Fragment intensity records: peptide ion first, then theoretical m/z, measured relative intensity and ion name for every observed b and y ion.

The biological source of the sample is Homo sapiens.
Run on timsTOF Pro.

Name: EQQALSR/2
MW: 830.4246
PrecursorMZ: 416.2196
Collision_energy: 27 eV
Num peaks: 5
262.1510 44 y2
375.2350 53 y3
446.2722 49 y4
574.3307 100 y5
702.3893 47 y6

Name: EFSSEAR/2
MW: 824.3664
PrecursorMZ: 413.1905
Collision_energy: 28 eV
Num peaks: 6
246.1561 38 y2
375.1987 47 y3
451.1823 36 b4
462.2307 59 y4
549.2627 100 y5
696.3311 65 y6

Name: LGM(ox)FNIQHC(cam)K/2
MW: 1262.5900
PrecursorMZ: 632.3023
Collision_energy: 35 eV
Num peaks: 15
307.1435 33 y2
318.1482 30 b3
444.2024 40 y3
465.2166 67 b4
572.2609 55 y4
579.2595 97 b5
685.3450 63 y5
692.3436 62 b6
799.3879 100 y6
820.4022 29 b7
946.4564 35 y7
957.4611 36 b8
1093.4917 17 y8
1117.4917 43 b9
1150.5132 22 y9

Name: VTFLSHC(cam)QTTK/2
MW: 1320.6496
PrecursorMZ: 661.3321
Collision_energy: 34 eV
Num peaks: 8
348.1918 60 b3
477.2668 49 y4
637.2974 51 y5
774.3563 100 y6
861.3883 58 y7
974.4724 60 y8
1121.5408 57 y9
1222.5885 37 y10

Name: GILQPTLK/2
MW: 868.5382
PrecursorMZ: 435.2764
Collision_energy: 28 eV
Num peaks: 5
260.1969 33 y2
361.2445 37 y3
458.2973 100 y4
586.3559 48 y5
699.4399 46 y6

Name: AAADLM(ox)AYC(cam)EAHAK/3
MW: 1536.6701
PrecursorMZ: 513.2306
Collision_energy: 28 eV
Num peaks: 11
355.2088 65 y3
548.7311 64 y9++
555.2885 40 y5
589.2650 29 b6
662.7867 54 y11++
696.2896 79 b13++
698.3052 71 y12++
715.3192 60 y6
878.3825 100 y7
949.4196 57 y8
1096.4551 68 y9